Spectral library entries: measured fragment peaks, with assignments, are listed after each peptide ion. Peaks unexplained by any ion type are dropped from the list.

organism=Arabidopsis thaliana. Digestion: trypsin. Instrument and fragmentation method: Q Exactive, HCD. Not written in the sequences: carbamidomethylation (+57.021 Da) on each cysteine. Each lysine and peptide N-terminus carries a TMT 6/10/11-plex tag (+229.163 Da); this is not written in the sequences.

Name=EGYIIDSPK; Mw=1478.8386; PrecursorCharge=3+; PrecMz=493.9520
136.075[17%] [imm Y]
157.097[5%] [int. SP-CO]
185.092[5%] [int. SP]
229.118[8%] [int. ID]
230.169[47%] [tag ion]
237.166[41%] [y2++]
331.216[6%] [a1]
359.211[6%] [b1]
376.274[67%] [y1]
416.232[25%] [b2]
473.326[72%] [y2]
551.297[34%] [a3]
560.359[23%] [y3]
579.294[100%] [b3]
657.375[8%] [y4-H2O]
664.387[20%] [a4]
675.384[22%] [y4]
692.378[49%] [b4]
920.494[7%] [b6]
$$$$
Probability: 99%

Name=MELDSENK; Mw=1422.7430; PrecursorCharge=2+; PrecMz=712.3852
230.172[100%] [tag ion]
333.219[7%] [a1]
361.212[11%] [b1]
376.278[24%] [y1]
490.257[18%] [b2]
703.388[10%] [parent-H2O++]
703.887[10%] [parent-H2O++ isotope]
706.403[26%] [y4]
707.396[8%] [y4 isotope]
718.369[38%] [b4]
821.418[7%] [y5]
1063.553[12%] [y7]
$$$$
Probability: 99%

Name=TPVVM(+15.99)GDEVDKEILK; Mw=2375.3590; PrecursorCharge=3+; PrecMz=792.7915
230.169[100%] [tag ion]
296.195[5%] [int. PVV]
303.222[38%] [a1]
331.216[71%] [b1]
376.274[35%] [y1]
489.357[20%] [y2]
499.342[12%] [a3]
527.334[13%] [b3]
544.874[50%] [y5++]
598.410[24%] [a4]
602.438[8%] [y3]
626.404[15%] [b4]
651.923[9%] [y7++]
707.431[4%] [y8-H2O++]
707.942[4%] [y8-H2O++ isotope]
713.475[4%] [y4-H2O]
716.439[15%] [y8++]
716.945[25%] [y8++ isotope]
731.485[9%] [y4]
732.478[4%] [y4 isotope]
765.441[4%] [y9-NH3++]
802.467[10%] [y10++]
802.967[17%] [y10++ isotope]
830.466[6%] [b6]
881.491[7%] [b7-CH4SO]
945.498[6%] [b7]
1010.519[4%] [b8-CH4SO]
1203.763[4%] [y6]
1224.632[7%] [b10-CH4SO]
1225.629[7%] [b10-CH4SO isotope]
$$$$
Probability: 99%

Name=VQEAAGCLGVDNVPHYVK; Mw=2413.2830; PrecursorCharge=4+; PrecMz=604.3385
110.074[60%] [imm H]
133.045[60%] [imm C(cam)]
230.175[66%] [tag ion]
376.281[100%] [y1]
388.244[23%] [y4++]
436.771[45%] [y5++]
457.308[22%] [b2]
475.351[27%] [y2]
586.350[71%] [b3]
638.422[66%] [y3]
657.388[57%] [b4]
728.431[18%] [b5]
757.445[20%] [a6]
758.462[24%] [y4-NH3]
785.449[45%] [b6]
872.533[97%] [y5]
$$$$
Probability: 99%

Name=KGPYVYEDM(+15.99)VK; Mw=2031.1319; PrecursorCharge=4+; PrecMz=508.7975
136.078[55%] [imm Y]
230.173[32%] [tag ion]
263.074[3%] [int. DM(+15.99)]
265.122[3%] [int. YE-CO]
293.119[3%] [int. YE]
322.732[10%] [b2++]
371.261[2%] [b3++]
376.281[100%] [y1]
408.148[4%] [int. YED]
452.793[67%] [b4++]
457.340[3%] [y2-H2O]
475.350[47%] [y2]
492.797[6%] [parent-CH4SO++++]
493.047[8%] [parent-CH4SO++++ isotope]
493.304[9%] [parent-CH4SO++++ 2nd isotope]
502.328[89%] [b5++]
558.391[5%] [y3-CH4SO]
583.862[30%] [b6++]
622.385[3%] [y3]
648.386[19%] [b7++]
673.410[8%] [y4-CH4SO]
696.886[12%] [b8-H2O++]
697.389[13%] [b8-NH3++]
705.897[60%] [b8++]
737.405[2%] [y4]
802.471[2%] [y5-CH4SO]
1003.652[3%] [b5]
$$$$
Probability: 99%